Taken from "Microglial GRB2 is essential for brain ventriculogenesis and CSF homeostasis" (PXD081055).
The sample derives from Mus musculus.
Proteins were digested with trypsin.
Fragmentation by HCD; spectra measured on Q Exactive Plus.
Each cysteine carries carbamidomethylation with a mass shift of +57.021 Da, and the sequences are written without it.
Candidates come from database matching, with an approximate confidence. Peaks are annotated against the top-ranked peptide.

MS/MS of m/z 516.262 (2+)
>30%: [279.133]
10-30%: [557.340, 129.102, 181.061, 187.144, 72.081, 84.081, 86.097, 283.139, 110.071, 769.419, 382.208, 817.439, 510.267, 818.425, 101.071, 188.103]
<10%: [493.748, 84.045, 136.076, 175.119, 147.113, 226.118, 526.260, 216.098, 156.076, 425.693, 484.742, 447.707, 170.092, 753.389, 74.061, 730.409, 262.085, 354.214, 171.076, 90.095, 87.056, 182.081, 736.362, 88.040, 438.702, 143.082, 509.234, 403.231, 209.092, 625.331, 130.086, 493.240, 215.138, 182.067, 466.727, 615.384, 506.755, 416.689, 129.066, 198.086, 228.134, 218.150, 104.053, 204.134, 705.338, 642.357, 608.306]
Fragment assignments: y1 +Y = 182.081; y2 +P = 279.133; b5 = 526.260; b6 +V = 625.331; b7 +Q = 753.389; b2-H2O = 226.118; b5-NH3 = 509.234; b6-NH3 = 608.306; b7-NH3 = 736.362; a1 = 88.040; internal PAN = 283.139; internal PANV = 382.208; internal PANVQ = 510.267; immonium V = 72.081; immonium Q-NH3 = 84.045; immonium K-NH3 = 84.081; immonium N = 87.056; immonium Q = 101.071; immonium Y = 136.076
Candidate: DKPANVQPY, high
Modifications: none | Monoisotopic mass: 1030.5084 Da | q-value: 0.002 | Protein: Cytoplasmic FMR1-interacting protein 2 (Cyfip2, Q5SQX6) | Taxon: Mus musculus | Cleavage: one end was not made by the enzyme